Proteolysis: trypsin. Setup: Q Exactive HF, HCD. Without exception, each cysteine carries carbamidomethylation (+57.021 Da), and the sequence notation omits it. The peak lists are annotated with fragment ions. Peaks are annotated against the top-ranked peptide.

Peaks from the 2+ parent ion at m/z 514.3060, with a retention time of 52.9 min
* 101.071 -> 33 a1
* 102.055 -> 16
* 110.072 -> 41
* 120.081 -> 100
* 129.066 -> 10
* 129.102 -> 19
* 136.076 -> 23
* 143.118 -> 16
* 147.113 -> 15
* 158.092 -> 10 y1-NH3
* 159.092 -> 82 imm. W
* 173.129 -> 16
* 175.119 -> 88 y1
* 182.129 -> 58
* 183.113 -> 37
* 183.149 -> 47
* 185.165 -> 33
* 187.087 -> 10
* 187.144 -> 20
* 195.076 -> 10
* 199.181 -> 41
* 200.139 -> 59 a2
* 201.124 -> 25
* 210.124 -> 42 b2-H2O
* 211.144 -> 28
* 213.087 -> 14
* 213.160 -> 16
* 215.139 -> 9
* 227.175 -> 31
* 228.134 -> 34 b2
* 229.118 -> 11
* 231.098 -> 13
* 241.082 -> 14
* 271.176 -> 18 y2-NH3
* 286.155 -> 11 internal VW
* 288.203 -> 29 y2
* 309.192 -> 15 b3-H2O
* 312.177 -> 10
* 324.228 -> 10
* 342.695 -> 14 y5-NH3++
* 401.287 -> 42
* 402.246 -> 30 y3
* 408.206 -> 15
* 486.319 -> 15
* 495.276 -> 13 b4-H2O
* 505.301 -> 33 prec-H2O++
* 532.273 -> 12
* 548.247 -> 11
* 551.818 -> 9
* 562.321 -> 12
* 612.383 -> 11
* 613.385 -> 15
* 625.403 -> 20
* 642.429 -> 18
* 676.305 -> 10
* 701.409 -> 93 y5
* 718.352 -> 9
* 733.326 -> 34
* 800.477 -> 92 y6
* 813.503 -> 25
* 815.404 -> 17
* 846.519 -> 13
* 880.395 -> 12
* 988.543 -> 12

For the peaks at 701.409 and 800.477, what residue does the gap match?
It works out to 99.068, which fits valine (V) (residue mass 99.068).

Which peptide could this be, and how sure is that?
QVVWINLR
Confidence in the match: 99%
Also possible: none close

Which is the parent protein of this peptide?
Paladin (Pald1, B7ZMW4), residues 545 to 552.

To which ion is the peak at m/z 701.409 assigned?
m/z 701.409 corresponds to y5, i.e. the last 5 residues (WINLR), charge 1+.

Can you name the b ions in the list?
b2.